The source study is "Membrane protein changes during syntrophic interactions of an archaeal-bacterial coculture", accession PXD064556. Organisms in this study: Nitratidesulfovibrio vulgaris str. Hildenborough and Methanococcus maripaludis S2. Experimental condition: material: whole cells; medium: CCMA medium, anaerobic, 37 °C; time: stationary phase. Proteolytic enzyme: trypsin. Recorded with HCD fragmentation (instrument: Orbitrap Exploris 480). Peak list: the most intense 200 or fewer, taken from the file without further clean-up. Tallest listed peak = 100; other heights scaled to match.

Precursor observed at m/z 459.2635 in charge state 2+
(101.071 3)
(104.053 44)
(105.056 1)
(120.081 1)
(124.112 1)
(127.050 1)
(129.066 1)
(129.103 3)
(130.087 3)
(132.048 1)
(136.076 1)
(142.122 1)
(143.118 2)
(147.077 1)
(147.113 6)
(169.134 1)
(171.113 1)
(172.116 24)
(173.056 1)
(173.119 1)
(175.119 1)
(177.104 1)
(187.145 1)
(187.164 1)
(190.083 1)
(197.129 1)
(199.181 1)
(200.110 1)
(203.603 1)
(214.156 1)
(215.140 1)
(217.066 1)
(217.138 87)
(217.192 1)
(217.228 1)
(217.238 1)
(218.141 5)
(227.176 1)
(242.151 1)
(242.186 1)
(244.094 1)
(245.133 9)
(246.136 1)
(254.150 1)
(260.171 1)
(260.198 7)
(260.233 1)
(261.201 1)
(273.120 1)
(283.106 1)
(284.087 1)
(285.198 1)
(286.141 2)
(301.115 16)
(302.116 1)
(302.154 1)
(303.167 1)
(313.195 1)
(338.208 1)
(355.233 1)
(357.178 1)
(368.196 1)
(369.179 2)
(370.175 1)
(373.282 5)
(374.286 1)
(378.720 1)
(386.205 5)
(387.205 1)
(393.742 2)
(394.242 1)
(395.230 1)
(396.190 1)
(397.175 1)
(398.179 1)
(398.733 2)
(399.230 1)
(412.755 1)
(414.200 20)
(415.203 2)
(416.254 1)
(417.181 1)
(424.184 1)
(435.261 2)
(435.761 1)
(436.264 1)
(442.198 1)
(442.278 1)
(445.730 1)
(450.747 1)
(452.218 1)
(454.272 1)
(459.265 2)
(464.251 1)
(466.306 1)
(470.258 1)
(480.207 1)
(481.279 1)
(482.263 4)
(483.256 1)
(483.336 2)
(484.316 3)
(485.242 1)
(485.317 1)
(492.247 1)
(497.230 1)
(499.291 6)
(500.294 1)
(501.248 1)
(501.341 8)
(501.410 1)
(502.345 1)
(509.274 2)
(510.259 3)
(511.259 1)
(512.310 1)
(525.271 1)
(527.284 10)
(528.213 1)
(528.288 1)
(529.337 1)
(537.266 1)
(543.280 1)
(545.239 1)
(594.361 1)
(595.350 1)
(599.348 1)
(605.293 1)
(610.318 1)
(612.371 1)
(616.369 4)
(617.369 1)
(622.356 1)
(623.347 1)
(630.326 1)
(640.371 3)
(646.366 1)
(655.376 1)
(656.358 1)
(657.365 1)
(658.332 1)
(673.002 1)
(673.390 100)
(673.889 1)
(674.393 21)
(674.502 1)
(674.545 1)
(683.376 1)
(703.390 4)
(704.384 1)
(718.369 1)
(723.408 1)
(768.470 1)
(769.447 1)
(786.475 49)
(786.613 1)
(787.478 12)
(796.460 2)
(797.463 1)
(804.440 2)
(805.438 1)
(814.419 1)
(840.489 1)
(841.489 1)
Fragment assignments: 147.113 [y1]; 260.198 [y2]; 373.282 [y3]; 501.341 [y4]; 616.369 [y5]; 673.390 [y6]; 786.475 [y7]; 393.742 [y7(2+)]; 245.133 [b2]; 302.154 [b3]; 417.181 [b4]; 545.239 [b5]; 129.103 [y1-18]; 130.087 [y1-17]; 242.186 [y2-18]; 484.316 [y4-17]; 599.348 [y5-17]; 655.376 [y6-18]; 656.358 [y6-17]; 768.470 [y7-18]; 769.447 [y7-17]; 528.213 [b5-17]; 217.138 [a2]; 450.747 [p-17(2+)]; 459.265 [p(2+)]; 143.118 [int(LG-28)]; 171.113 [int(LG)]; 173.056 [int(GD)]; 199.181 [int(LL-28)]; 214.156 [int(QL-28)]; 227.176 [int(LL)]; 242.151 [int(QL)]; 244.094 [int(DQ)]; 286.141 [int(LGD)]; 301.115 [int(GDQ)]; 355.233 [int(QLL)]; 357.178 [int(DQL)]; 414.200 [int(LGDQ)]; 101.071 [imm. Q]; 104.053 [imm. M]; 105.056 [imm. M 13C]; 246.136 [b2 13C]; 261.201 [y2 13C]; 302.116 [int(GDQ) 13C]; 374.286 [y3 13C]; 394.242 [y7(2+) 13C]; 415.203 [int(LGDQ) 13C]; 485.317 [y4-17 13C]; 502.345 [y4 13C]; 617.369 [y5 13C]; 657.365 [y6-17 13C]; 674.393 [y6 13C]; 787.478 [y7 13C]
Sequence: MLGDQLLK [0.99]
Modifications: none
Matched intensity: 78%
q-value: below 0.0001
Order not shown by the fragments: none